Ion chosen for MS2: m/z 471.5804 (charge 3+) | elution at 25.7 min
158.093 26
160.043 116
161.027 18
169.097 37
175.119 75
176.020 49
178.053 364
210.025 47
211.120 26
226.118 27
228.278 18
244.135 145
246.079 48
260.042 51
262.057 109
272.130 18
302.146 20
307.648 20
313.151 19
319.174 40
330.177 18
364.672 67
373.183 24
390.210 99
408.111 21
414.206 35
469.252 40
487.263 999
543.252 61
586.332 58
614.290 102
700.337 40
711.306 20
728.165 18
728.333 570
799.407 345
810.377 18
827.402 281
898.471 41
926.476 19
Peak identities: 175.119: y1, 319.174: y3, 390.210: y4, 487.263: y5, 244.135: y5++, 586.332: y6, 543.252: b4, 272.130: b4++, 614.290: b5, 307.648: b5++, 728.333: b6, 364.672: b6++, 827.402: b7, 414.206: b7++, 926.476: b8, 158.093: y1-NH3, 302.146: y3-NH3, 373.183: y4-NH3, 469.252: y5-H2O, 211.120: b2-NH3, 711.306: b6-NH3, 810.377: b7-NH3, 700.337: a6, 799.407: a7, 898.471: a8, 169.097: internal PA, 226.118: internal PAG, 313.151: internal PAGS
Plausible peptides:
  AREE(+57.02)ANVVPAGSR (0.35)
  (+57.02)-AREEANVVPAGSR (0.20)
  ARE(+57.02)EANVVPAGSR (0.20)
Measured neutral mass: 1411.719 Da

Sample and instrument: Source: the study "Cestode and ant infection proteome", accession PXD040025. The specimen is from Temnothorax nylanderi. The study asks how the cestode Anomotaenia brevis changes its ant intermediate host Temnothorax nylanderi, which lives longer and changes behaviour and colour when infected. Haemolymph proteomes of infected ants and uninfected ants were compared to find parasite-secreted proteins and shifts in host proteins. The digest was prepared with trypsin. The instrument in this experiment was Q Exactive HF; ions were fragmented by HCD.